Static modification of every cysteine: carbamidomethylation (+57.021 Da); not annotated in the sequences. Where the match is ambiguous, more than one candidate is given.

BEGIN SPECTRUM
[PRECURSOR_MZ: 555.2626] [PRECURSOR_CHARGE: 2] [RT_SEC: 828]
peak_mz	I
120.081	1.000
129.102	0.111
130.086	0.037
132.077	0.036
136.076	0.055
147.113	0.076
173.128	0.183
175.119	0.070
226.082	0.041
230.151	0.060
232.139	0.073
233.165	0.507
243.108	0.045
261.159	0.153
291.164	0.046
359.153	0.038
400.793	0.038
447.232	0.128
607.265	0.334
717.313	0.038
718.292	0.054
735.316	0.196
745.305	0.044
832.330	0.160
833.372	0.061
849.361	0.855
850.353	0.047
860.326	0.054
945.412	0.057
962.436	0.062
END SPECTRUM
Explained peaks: 175.119 -> y1, 232.139 -> y2, 447.232 -> y4, 607.265 -> y5, 735.316 -> y6, 849.361 -> y7, 962.436 -> y8, 261.159 -> b2, 717.313 -> y6-H2O, 718.292 -> y6-NH3, 359.153 -> y6-H2O++, 832.330 -> y7-NH3, 945.412 -> y8-NH3, 233.165 -> a2, 243.108 -> int NQ, 120.081 -> imm F
Candidate: FLNQCSQGR (99%)
PTMs: only the fixed ones
Error: +2.0 ppm
Explained intensity: 81%
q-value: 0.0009
From protein: Disulfide bond formation protein B (dsbB, P0A6M3)
Location: 4-12
Taxon: Escherichia coli
Observed mass: 1108.511 Da

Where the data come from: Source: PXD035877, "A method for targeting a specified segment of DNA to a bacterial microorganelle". Organism(s): Escherichia coli. Sample details: strain: JW0336 (Keio collection, lacI deletion); material: affinity-purified Pdu microcompartments; treatment: L-arabinose induction; dose: 0.4% L-arabinose; time: 1 h induction; medium: M9 minimal medium with 0.2% glucose; extract: SDS-PAGE gel band tryptic digest; method: nanoLC C18, solariX XR FT-ICR, HCD MS/MS. Digestion: trypsin. Fragmentation mode: HCD.